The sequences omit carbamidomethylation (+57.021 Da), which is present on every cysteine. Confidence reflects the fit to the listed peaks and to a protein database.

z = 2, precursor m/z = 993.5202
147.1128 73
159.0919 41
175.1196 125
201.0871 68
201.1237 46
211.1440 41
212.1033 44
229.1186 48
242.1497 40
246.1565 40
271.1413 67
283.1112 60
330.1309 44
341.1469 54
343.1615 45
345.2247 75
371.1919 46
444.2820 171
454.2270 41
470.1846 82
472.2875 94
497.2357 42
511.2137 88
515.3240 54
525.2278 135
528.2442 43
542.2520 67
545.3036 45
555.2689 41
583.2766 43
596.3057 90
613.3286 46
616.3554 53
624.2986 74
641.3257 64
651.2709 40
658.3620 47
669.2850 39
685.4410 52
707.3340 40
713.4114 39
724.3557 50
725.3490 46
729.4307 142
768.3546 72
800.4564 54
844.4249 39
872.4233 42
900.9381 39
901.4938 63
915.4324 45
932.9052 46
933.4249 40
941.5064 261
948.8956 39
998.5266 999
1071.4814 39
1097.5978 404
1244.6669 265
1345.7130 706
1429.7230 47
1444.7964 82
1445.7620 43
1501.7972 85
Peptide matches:
- AALDNGVTFVGPDLAAEVAR	secure
PTMs: none; Formula: C87H140N24O29; Precursor error: +2.0 ppm; Intensity explained: 64%; Bond coverage: 13 of 19; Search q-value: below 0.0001; Protein: Uncharacterized protein (Esi_0246_0023, D7FT84); Residues: 275-294; Taxon: Ectocarpus siliculosus; Observed mass: 1985.026 Da; Order taken from the database: A1-D4, P12-D13, L14-A15, A16-E17
What each peak is: 175.1196 y1 | 201.0871 int(AE) | 201.1237 int(VT) | 229.1186 int(LD) | 246.1565 y2 | 271.1413 int(NGV) | 343.1615 int(LDN) | 345.2247 y3 | 371.1919 b4 | 525.2278 b6-NH3 | 542.2520 b6 | 545.3036 y5 | 613.3286 a7 | 624.2986 b7-NH3 | 641.3257 b7 | 725.3490 b8-NH3 | 729.4307 y7 | 872.4233 b9-NH3 | 941.5064 y9 | 998.5266 y10 | 1097.5978 y11 | 1244.6669 y12 | 1345.7130 y13 | 1501.7972 y15

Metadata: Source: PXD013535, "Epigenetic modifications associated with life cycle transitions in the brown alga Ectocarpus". Source organism: Ectocarpus siliculosus. Experimental condition: strain: Ec32; material: histones from isolated nuclei; extract: acid-extracted histones, SDS-PAGE gel band, protease digest. The digest was prepared with trypsin. Tandem mass spectra were obtained on Q Exactive HF-X by means of HCD fragmentation.